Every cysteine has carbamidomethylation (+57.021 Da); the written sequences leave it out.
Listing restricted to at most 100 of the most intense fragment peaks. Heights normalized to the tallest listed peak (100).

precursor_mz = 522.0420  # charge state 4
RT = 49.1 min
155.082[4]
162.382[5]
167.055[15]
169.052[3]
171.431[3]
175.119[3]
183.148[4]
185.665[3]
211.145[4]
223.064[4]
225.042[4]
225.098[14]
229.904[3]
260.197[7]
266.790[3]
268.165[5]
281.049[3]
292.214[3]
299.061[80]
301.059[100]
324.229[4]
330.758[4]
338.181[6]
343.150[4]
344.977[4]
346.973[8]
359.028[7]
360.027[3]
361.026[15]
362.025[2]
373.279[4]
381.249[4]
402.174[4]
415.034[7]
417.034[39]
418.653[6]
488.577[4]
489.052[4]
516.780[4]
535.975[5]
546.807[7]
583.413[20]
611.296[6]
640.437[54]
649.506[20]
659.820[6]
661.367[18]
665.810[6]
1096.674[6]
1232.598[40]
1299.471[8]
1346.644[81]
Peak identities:
260.197 y2 +LK
373.279 y3 +I
583.413 y5 +PL
292.214 y5^2
640.437 y6 +G
225.098 b2 +SH
338.181 b3 +I
1232.598 b11
1346.644 b12 +N
268.165 int. GPL
324.229 int. PLI
381.249 int. GPLI
Match: SHIKHNELTGDNVGPLILK, fairly high, 90%
Elemental formula: C92H153N27O28; Theoretical neutral mass: 2084.1378 Da; Precursor mass error: +0.5 ppm; Intensity explained: 36%; Cleavages seen: 8 of 18; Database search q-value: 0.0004; Stretches of unproven order: S1-H2, K4-D11, P15-L16, L18-K19

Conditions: Source organism: Carassius carassius. The sample: material: brain; extract: phosphopeptides (TiO2 enrichment). Enzyme: trypsin. The spectra were recorded on Q Exactive.